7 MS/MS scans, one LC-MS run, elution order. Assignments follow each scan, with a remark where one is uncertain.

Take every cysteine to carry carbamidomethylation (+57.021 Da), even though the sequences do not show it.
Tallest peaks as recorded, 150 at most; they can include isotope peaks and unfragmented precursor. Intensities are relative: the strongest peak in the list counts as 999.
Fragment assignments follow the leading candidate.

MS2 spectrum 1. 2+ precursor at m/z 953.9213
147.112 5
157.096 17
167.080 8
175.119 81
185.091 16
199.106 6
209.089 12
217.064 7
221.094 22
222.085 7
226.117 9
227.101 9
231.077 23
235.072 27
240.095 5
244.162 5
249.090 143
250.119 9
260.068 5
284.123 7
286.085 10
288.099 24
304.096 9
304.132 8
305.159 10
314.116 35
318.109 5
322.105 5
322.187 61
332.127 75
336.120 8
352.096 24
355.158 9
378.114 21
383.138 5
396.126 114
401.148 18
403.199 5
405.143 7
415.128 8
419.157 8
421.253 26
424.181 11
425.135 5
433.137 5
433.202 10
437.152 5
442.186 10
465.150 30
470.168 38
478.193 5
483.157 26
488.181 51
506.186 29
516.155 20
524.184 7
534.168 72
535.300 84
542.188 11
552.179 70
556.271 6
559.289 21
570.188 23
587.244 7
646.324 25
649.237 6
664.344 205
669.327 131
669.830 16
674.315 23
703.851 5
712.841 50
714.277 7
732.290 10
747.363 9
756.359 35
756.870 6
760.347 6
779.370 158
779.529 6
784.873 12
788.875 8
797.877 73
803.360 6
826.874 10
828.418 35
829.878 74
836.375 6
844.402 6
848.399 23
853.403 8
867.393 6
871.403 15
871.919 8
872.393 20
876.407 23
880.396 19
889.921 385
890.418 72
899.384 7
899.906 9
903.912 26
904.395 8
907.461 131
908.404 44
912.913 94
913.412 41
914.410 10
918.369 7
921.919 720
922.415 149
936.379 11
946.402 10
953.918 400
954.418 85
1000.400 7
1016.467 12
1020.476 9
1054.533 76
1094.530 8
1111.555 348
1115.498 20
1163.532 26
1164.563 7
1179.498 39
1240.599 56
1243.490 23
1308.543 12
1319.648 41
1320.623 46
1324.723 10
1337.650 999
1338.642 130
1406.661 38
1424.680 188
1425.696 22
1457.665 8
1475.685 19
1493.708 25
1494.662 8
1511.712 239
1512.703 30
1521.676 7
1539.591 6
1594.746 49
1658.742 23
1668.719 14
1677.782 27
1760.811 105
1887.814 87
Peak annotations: 175.119 [y(1)], 185.091 [b(2)-CH4SO], 199.106 [internal PE-CO], 217.064 [internal M(ox)S-H2O], 221.094 [a(2)], 227.101 [internal PE], 231.077 [b(2)-H2O], 235.072 [internal M(ox)S], 249.090 [b(2)], 284.123 [internal PEG], 304.096 [internal M(ox)SS-H2O], 305.159 [y(2)-NH3], 318.109 [internal TM(ox)S-H2O], 322.105 [internal M(ox)SS], 322.187 [y(2)], 332.127 [b(3)-CH4SO], 336.120 [internal TM(ox)S], 378.114 [b(3)-H2O], 396.126 [b(3)], 419.157 [b(4)-CH4SO], 421.253 [y(3)], 465.150 [b(4)-H2O], 483.157 [b(4)], 535.300 [y(4)], 552.179 [b(5)-H2O], 556.271 [y(9)^2+], 559.289 [internal PEGFK], 570.188 [b(5)], 646.324 [y(5)-H2O], 649.237 [b(6)-H2O], 664.344 [y(5)], 669.327 [y(11)^2+], 669.830 [y(11)^2+ isotope], 674.315 [internal PEGFKD], 712.841 [y(12)^2+], 732.290 [b(7)-CH4SO], 747.363 [y(13)-H2O^2+], 756.359 [y(13)^2+], 779.370 [y(6)], 797.877 [y(14)-CH4SO^2+], 829.878 [y(14)^2+], 848.399 [y(15)-CH4SO^2+], 871.403 [y(15)-H2O^2+], 880.396 [y(15)^2+], 907.461 [y(7)], 921.919 [precursor-CH4SO^2+], 922.415 [precursor-CH4SO^2+ isotope], 936.379 [b(9)-CH4SO], 953.918 [precursor^2+], 954.418 [precursor^2+ isotope], 1054.533 [y(8)], 1094.530 [y(9)-NH3], 1111.555 [y(9)], 1179.498 [b(11)-CH4SO], 1240.599 [y(10)], 1243.490 [b(11)], 1308.543 [b(12)-CH4SO], 1319.648 [y(11)-H2O], 1320.623 [y(11)-NH3], 1337.650 [y(11)], 1338.642 [y(11) isotope], 1406.661 [y(12)-H2O], 1424.680 [y(12)], 1493.708 [y(13)-H2O], 1511.712 [y(13)], 1512.703 [y(13) isotope], 1594.746 [y(14)-CH4SO], 1658.742 [y(14)], 1668.719 [b(15)-CH4SO]
Candidates, best first:
1. M(ox)TM(ox)SSPEGFKDENVFR (confidence 0.99)

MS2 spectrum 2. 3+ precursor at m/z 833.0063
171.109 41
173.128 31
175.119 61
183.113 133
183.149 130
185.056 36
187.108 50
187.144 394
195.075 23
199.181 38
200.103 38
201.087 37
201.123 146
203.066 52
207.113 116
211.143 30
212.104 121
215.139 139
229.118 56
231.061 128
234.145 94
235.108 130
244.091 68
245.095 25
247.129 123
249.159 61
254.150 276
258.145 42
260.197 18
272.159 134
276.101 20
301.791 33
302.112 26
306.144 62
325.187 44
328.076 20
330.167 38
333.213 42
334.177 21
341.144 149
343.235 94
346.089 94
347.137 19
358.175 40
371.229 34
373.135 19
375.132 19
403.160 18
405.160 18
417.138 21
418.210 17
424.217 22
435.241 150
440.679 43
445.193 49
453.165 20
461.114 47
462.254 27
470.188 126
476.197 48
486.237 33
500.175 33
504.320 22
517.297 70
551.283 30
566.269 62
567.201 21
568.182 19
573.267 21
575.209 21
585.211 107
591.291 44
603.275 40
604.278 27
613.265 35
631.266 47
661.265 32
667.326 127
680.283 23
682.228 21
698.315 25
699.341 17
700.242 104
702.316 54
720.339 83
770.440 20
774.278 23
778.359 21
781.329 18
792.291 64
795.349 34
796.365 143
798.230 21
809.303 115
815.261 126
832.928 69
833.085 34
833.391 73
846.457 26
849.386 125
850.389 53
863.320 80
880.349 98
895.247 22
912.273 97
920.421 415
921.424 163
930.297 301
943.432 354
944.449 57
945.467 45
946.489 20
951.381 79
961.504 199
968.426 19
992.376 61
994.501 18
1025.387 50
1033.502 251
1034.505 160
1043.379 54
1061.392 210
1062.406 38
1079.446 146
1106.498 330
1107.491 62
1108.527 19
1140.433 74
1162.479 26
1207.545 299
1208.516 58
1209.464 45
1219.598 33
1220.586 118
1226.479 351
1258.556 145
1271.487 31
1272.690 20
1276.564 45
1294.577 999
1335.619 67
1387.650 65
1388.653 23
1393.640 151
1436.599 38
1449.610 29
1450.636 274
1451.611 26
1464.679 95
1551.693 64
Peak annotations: 207.113 [a(2)], 229.118 [y(2)-H2O], 235.108 [b(2)], 247.129 [y(2)], 306.144 [b(3)], 792.291 [b(7)-NH3], 809.303 [b(7)], 863.320 [b(8)-NH3], 880.349 [b(8)], 951.381 [b(9)], 1043.379 [y(9)-H2O], 1061.392 [y(9)], 1079.446 [b(10)], 1162.479 [b(11)-CH4SO], 1209.464 [b(11)-NH3], 1226.479 [b(11)], 1436.599 [b(13)]
Candidates, best first:
1. YAAEMNEAAQM(ox)PLPNEEDDDDL (confidence 0.90)

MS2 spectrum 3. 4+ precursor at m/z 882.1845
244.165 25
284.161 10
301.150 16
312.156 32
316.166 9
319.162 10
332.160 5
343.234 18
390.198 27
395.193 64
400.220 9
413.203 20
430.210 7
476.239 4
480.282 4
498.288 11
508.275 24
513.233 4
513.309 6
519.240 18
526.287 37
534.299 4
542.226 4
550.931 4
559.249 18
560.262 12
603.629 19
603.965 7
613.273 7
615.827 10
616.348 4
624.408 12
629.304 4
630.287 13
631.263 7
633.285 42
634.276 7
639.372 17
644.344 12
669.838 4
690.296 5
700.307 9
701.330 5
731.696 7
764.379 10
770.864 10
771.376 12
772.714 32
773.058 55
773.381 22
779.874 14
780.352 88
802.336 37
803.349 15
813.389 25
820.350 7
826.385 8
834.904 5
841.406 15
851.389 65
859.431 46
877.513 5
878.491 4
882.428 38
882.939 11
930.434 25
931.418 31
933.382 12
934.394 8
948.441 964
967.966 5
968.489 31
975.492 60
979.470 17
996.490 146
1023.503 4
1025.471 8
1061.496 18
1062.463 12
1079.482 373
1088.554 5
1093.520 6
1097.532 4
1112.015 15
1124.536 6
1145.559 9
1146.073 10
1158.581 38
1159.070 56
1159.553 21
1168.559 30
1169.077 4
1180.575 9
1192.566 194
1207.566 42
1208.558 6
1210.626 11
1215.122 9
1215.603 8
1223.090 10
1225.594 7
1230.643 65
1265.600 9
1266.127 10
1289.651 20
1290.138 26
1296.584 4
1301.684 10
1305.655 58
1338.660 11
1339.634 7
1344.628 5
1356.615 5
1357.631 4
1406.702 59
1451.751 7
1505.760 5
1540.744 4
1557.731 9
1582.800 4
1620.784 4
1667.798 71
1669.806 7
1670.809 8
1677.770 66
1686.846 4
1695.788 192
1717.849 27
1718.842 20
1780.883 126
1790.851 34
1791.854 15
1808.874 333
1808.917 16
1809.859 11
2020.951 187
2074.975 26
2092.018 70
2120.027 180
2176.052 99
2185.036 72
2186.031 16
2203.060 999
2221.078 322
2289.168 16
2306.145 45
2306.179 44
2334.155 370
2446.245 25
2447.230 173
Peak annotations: 301.150 [b(3)], 312.156 [internal PDV], 316.166 [internal PAF], 319.162 [y(3)], 390.198 [y(4)], 400.220 [b(4)], 413.203 [internal PDVT], 430.210 [internal PAFN], 513.309 [b(5)], 519.240 [y(5)], 526.287 [internal PDVTL], 559.249 [internal PAFNE], 603.629 [b(17)^3+], 603.965 [b(17)^3+ isotope], 616.348 [a(6)], 630.287 [internal PAFNEA], 633.285 [y(6)], 639.372 [internal PDVTLI], 644.344 [b(6)], 770.864 [b(15)-H2O^2+], 779.874 [b(15)^2+], 780.352 [y(7)], 851.389 [y(8)], 859.431 [b(8)], 930.434 [y(9)-H2O], 931.418 [y(9)-NH3], 948.441 [y(9)], 975.492 [y(18)-H2O^2+], 979.470 [b(9)-NH3], 996.490 [b(9)], 1062.463 [y(10)-NH3], 1079.482 [y(10)], 1158.581 [b(22)-H2O^2+], 1180.575 [b(11)], 1192.566 [y(11)], 1215.122 [b(23)-H2O^2+], 1215.603 [b(23)-NH3^2+], 1289.651 [b(24)^2+], 1305.655 [y(12)], 1406.702 [y(13)], 1505.760 [y(14)], 1620.784 [y(15)], 1667.798 [a(16)], 1670.809 [y(31)^2+], 1677.770 [b(16)-H2O], 1695.788 [b(16)], 1717.849 [y(16)], 1718.842 [y(16) isotope], 1780.883 [a(17)], 1790.851 [b(17)-H2O], 1791.854 [b(17)-H2O isotope], 1808.874 [b(17)], 2020.951 [b(19)], 2092.018 [a(20)], 2120.027 [b(20)], 2203.060 [b(21)-H2O], 2221.078 [b(21)], 2306.145 [a(22)], 2334.155 [b(22)], 2447.230 [b(23)]
Candidates, best first:
1. KGDVLMTNHPSYGGTHLPDVTLIMPAFNEAGDK (confidence 0.99)

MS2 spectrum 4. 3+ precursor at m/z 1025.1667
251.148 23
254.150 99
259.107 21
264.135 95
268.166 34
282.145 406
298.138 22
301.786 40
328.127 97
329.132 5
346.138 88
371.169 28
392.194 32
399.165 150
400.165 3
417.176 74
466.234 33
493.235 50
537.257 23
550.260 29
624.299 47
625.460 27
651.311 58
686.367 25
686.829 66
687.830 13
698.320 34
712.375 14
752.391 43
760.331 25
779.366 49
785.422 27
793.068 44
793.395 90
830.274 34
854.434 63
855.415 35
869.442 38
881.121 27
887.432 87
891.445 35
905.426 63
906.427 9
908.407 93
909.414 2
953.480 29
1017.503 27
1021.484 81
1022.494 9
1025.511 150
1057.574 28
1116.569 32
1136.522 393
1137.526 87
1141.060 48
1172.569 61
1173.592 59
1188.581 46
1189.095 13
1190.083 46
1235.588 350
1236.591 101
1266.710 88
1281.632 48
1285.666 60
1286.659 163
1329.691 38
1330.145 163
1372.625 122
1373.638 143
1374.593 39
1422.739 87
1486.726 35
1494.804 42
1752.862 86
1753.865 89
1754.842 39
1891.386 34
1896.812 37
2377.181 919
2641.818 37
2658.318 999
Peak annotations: 259.107 [b(2)], 264.135 [internal PPS-H2O], 268.166 [internal PAV], 282.145 [internal PPS], 298.138 [internal PAE], 328.127 [b(3)-H2O], 329.132 [b(3)-H2O isotope], 346.138 [b(3)], 392.194 [y(4)], 399.165 [b(4)-H2O], 400.165 [b(4)-H2O isotope], 417.176 [b(4)], 493.235 [y(5)], 550.260 [y(6)], 651.311 [y(7)], 686.829 [y(13)^2+], 698.320 [b(7)], 779.366 [y(8)], 908.407 [y(9)], 909.414 [y(9) isotope], 1021.484 [y(10)], 1022.494 [y(10) isotope], 1136.522 [y(11)], 1137.526 [y(11) isotope], 1188.581 [y(24)^2+], 1235.588 [y(12)], 1236.591 [y(12) isotope], 1372.625 [y(13)], 1373.638 [y(13) isotope], 1752.862 [y(17)], 1753.865 [y(17) isotope]
Candidates, best first:
1. (pyro)-QFSAPPSPPAEASAPAVIHVDIEQTGTGGMK (confidence 0.99)

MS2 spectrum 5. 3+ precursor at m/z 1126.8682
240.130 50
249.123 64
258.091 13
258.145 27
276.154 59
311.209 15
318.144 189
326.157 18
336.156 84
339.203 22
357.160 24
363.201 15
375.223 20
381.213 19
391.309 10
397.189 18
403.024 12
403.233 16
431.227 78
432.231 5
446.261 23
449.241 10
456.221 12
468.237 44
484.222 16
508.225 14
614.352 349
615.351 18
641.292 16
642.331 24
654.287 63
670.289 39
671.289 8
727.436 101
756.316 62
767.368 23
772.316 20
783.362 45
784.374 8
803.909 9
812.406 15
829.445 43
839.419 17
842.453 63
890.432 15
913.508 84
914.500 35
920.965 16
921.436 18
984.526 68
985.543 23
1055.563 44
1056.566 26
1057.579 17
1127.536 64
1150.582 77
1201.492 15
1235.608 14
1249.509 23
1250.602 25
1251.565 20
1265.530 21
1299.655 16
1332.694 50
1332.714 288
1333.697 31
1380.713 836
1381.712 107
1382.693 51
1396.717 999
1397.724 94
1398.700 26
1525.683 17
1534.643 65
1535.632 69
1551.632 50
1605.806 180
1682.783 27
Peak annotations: 249.123 [b(2)], 258.145 [y(2)-H2O], 276.154 [y(2)], 318.144 [b(3)-H2O], 336.156 [b(3)], 339.203 [internal PAAV], 375.223 [y(3)], 381.213 [internal PPSV], 403.233 [internal FVGV], 431.227 [b(4)-H2O], 432.231 [b(4)-H2O isotope], 446.261 [y(4)], 449.241 [b(4)], 484.222 [internal PPM(ox)AA], 614.352 [y(6)], 615.351 [y(6) isotope], 641.292 [internal PPSVME], 727.436 [y(7)], 803.909 [y(16)-H2O^2+], 829.445 [b(8)], 842.453 [y(8)], 913.508 [y(9)], 984.526 [y(10)], 1055.563 [y(11)], 1056.566 [y(11) isotope], 1299.655 [y(13)], 1332.714 [y(14)-CH4SO], 1396.717 [y(14)], 1397.724 [y(14) isotope]
Candidates, best first:
1. TFSLPPSVMEDCSFVGVEPPM(ox)AAADIPAAVEK (confidence 0.80)
2. TFSLPPSVM(ox)EDCSFVGVEPPMAAADIPAAVEK (confidence 0.10)
These differ only in where the modification sits.

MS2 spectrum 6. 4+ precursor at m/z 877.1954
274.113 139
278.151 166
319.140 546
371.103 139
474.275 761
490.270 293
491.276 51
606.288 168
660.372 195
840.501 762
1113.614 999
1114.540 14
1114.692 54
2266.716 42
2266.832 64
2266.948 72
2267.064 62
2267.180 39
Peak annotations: 278.151 [y(2)], 319.140 [b(3)], 474.275 [y(4)], 840.501 [y(8)]
Candidates, best first:
1. GNFVAPTLLTDVNHTMTVM(ox)TEETFGPVIPVMK (confidence 0.30)
2. GNFVAPTLLTDVNHTM(ox)TVMTEETFGPVIPVMK (confidence 0.25)
3. something unlisted (confidence 0.45)
These differ only in where the modification sits.

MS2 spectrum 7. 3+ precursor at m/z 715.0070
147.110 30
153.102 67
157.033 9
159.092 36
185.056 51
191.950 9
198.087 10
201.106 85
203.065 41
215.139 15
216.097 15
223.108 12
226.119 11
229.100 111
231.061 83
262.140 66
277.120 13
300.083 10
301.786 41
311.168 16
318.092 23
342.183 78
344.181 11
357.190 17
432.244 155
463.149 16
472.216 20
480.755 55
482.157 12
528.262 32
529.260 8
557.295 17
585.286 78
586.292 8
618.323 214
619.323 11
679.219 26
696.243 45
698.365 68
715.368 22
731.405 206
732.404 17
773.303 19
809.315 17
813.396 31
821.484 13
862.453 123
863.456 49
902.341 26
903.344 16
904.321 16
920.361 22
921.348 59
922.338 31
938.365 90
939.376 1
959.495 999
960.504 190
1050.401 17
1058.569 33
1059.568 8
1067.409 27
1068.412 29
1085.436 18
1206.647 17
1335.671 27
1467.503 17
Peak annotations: 147.110 [y(1)], 159.092 [imm. W], 198.087 [internal NT-H2O], 201.106 [internal PM-CO], 203.065 [a(2)], 215.139 [internal TL], 216.097 [internal NT], 229.100 [internal PM], 231.061 [b(2)], 262.140 [y(2)], 300.083 [b(3)-H2O], 318.092 [b(3)], 342.183 [internal PML], 344.181 [internal TLE], 357.190 [internal LWG], 432.244 [y(4)], 463.149 [b(4)-H2O], 472.216 [internal WGID], 528.262 [internal PMLW], 529.260 [internal PMLW isotope], 585.286 [internal PMLWG], 586.292 [internal PMLWG isotope], 618.323 [y(5)], 619.323 [y(5) isotope], 679.219 [b(6)-NH3], 696.243 [b(6)], 698.365 [internal PMLWGI], 731.405 [y(6)], 732.404 [y(6) isotope], 809.315 [b(7)], 862.453 [y(7)], 863.456 [y(7) isotope], 920.361 [b(8)-H2O], 921.348 [b(8)-NH3], 938.365 [b(8)], 939.376 [b(8) isotope], 959.495 [y(8)], 960.504 [y(8) isotope], 1058.569 [y(9)], 1059.568 [y(9) isotope], 1067.409 [b(9)-H2O], 1068.412 [b(9)-NH3], 1085.436 [b(9)]
Candidates, best first:
1. DDSYNTLEFVPMLWGIDK (confidence 0.99)

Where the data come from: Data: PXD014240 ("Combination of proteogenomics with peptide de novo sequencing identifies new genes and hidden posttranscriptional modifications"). This one is from Sordaria macrospora. Recorded for this sample: strain: R19027 (wild type); genotype: wild type; genome: PRJNA391581; material: mycelium; time: 7 days; medium: BMM liquid medium; method: trypsin digestion, pH 8. Proteins were digested with trypsin.